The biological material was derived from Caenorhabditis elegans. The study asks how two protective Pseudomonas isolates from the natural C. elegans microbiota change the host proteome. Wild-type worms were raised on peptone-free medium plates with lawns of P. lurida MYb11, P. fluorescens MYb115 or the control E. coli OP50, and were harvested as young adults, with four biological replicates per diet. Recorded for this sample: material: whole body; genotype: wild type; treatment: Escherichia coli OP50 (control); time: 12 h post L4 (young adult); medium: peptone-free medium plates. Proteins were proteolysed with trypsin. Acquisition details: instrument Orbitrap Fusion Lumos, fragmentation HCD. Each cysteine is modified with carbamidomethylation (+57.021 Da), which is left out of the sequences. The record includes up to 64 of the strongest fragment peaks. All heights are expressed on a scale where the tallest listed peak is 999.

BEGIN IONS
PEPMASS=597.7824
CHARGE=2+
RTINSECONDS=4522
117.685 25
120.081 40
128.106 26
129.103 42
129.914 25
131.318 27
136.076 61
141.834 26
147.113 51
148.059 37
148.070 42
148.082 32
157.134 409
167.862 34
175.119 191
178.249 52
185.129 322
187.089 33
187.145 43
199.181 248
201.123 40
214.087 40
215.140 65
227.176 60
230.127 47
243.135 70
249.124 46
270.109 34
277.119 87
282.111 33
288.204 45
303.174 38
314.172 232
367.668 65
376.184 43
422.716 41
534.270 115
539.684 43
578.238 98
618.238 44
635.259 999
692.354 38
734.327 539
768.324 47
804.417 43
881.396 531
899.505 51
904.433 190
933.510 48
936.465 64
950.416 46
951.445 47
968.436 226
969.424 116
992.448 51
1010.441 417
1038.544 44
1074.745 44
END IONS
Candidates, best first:
1) ALEFVGCQDR: secure
Elemental formula: C50H79N15O17S | Backbone bonds with an ion: 6 of 9 | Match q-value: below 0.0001 | Protein match: CPG4 domain-containing protein (CELE_E01G4.6, G5EDV0)
Assigned peaks: 175.119 [y1], 578.238 [y4], 635.259 [y5], 734.327 [y6], 367.668 [y6 2+], 881.396 [y7], 1010.441 [y8], 185.129 [b2], 314.172 [b3], 618.238 [y5-NH3], 157.134 [a2], 215.140 [int. LE-CO], 243.135 [int. LE], 249.124 [int. EF-CO], 277.119 [int. EF], 120.081 [immonium F]